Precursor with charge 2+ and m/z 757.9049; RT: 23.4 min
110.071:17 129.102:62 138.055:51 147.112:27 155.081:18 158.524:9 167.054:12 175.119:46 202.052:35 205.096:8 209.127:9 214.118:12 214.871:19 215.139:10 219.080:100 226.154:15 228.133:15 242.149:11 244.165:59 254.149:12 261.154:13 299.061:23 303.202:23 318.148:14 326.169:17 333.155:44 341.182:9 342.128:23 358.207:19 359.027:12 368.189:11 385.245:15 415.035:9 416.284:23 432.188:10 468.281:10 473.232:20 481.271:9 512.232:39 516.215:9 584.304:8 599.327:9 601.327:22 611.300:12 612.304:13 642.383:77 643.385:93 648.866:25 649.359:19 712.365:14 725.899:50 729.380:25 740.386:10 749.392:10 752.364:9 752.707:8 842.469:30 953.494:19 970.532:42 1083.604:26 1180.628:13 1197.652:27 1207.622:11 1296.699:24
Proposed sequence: AM[Oxidation]VNLQIQKDNPK (very strong)
Mods: oxidation on M2; Formula: C64H111N19O21S; Theoretical neutral mass: 1513.7923 Da; Intensity explained: 49%; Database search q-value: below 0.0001; Residues whose order the peaks leave open: A1-M2
Peak labels: 129.102 (y1-H2O); 147.112 (y1); 155.081 (b2-CH4SO); 219.080 (b2); 226.154 (y2-H2O); 244.165 (y2); 254.149 (b3-CH4SO); 318.148 (b3); 341.182 (y3-NH3); 358.207 (y3); 368.189 (b4-CH4SO); 432.188 (b4); 473.232 (y4); 481.271 (b5-CH4SO); 584.304 (y5-NH3); 599.327 (y10++); 601.327 (y5); 648.866 (y11++); 712.365 (y6-NH3); 725.899 (precursor-CH4SO++); 729.380 (y6); 749.392 (precursor-NH3++); 842.469 (y7); 953.494 (y8-NH3); 970.532 (y8); 1083.604 (y9); 1180.628 (y10-NH3); 1197.652 (y10); 1296.699 (y11)

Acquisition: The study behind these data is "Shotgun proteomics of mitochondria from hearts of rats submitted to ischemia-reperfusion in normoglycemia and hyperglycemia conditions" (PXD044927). The analysed material came from Rattus norvegicus. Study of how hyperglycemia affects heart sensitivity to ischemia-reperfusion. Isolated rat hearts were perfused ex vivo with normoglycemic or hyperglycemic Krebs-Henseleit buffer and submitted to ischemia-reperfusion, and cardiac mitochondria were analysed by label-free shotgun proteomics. The sample: material: cardiac mitochondria; treatment: ex vivo ischemia-reperfusion; medium: hyperglycemic Krebs-Henseleit buffer. Peptides were generated by digestion with trypsin. Data were collected on Q Exactive HF.